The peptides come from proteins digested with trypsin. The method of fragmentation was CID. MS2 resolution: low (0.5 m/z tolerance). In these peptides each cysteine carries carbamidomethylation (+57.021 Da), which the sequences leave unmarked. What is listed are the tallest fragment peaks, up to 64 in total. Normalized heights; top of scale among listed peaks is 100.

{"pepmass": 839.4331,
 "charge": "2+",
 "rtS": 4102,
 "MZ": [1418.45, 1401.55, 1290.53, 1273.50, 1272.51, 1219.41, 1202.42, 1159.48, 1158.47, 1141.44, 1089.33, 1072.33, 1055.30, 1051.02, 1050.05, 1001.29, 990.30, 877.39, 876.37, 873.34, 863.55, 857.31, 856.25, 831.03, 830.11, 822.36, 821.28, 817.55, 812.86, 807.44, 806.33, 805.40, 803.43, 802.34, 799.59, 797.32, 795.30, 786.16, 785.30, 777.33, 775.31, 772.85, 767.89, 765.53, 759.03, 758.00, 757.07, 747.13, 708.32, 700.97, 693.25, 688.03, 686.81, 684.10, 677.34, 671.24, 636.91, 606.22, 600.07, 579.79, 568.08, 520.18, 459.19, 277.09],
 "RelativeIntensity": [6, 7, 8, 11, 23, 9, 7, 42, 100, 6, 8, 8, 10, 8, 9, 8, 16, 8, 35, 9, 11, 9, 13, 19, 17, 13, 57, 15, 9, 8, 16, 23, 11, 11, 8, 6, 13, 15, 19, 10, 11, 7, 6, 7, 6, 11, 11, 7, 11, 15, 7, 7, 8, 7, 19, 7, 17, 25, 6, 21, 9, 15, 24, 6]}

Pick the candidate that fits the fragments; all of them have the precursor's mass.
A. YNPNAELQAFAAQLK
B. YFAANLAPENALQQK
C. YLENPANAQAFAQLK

Answer: C
Count the b and y ions that match: 10 for A, 4 for B and 23 for C.

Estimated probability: 99%
Annotation: y4 459.19, y5 606.22, y6 677.34, y7 805.40, y8 876.37, y9 990.30, y11 1158.47, y11^2 579.79, y12^2 636.91, b2 277.09, b4 520.18, b7 802.34, b8 873.34, b9 1001.29, b10 1072.33, b11 1219.41, b12 1290.53, b13 1418.45, y11-NH3 1141.44, b5-NH3 600.07, b6-NH3 671.24, b7-NH3 785.30, b8-NH3 856.25, b10-NH3 1055.30, b11-NH3 1202.42, y12 or b12-H2O 1272.51, b8-NH3 M+1 857.31, y8 M+1 877.39, y11 M+1 1159.48